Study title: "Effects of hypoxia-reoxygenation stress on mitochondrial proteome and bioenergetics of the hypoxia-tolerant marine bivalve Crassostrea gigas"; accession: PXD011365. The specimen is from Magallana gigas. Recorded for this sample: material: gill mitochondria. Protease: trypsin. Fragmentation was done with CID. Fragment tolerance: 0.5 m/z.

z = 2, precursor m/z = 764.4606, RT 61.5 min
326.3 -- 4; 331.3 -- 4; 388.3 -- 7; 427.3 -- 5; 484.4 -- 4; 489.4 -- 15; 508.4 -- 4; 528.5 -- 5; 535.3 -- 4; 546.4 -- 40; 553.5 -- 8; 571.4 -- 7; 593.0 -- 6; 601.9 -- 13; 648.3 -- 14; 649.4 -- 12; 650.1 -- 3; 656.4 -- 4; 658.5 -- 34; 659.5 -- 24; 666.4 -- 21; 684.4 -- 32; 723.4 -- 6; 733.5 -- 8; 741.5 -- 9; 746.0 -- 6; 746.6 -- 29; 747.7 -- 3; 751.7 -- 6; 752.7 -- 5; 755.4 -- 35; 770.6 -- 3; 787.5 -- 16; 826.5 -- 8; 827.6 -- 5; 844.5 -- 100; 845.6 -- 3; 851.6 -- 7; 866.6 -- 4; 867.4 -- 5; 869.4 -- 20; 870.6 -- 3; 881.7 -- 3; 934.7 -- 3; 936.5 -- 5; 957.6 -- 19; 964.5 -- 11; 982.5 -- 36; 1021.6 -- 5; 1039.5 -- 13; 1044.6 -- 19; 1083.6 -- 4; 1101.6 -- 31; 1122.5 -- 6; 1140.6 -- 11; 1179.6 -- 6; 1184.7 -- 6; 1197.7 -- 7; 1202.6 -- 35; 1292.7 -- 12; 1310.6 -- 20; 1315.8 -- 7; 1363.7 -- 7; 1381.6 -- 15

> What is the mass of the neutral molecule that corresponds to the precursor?
Evaluating 2 × (m/z − 1.00728) gives 1526.907 Da.

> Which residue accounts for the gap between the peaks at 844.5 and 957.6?
The gap comes to 113.1. The residue that fits is leucine or isoleucine (L/I), residue mass 113.1.

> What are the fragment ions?
b3 = 326.3; y3 = 331.3; y4 = 388.3; b4 = 427.3; b5 = 484.4; y5 = 489.4; y6 = 546.4; b6-18 = 553.5; b6 = 571.4; y13(2+) = 601.9; a7 = 656.4; y14(2+) = 658.5; b7-18 = 666.4; b7 = 684.4; b8-18 = 723.4; b8 = 741.5; parent-18(2+) = 755.4; y8 = 787.5; y9-18 = 826.5; y9-18+i = 827.6; y9 = 844.5; y9+i = 845.6; b9-18 = 851.6; b9 = 869.4; b9+i = 870.6; y10 = 957.6; b10-18 = 964.5; b10 = 982.5; b11-18 = 1021.6; b11 = 1039.5; y11 = 1044.6; y12-18 = 1083.6; y12 = 1101.6; b12-18 = 1122.5; b12 = 1140.6; b13-18 = 1179.6; y13-18 = 1184.7; b13 = 1197.7; y13 = 1202.6; b14-18 = 1292.7; b14 = 1310.6; y14 = 1315.8; b15-18 = 1363.7; b15 = 1381.6

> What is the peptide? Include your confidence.
VLITGSLGQLGTGLAK
Assignment confidence: 0.99

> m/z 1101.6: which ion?
m/z 1101.6 is y12: the last 12 residues (GSLGQLGTGLAK), charge 1+.

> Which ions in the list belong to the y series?
y3, y4, y5, y6, y8, y9, y10, y11, y12, y13 and y14.

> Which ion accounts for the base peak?
You are looking at y9 at m/z 844.5, which corresponds to the last 9 residues (GQLGTGLAK), charge 1+.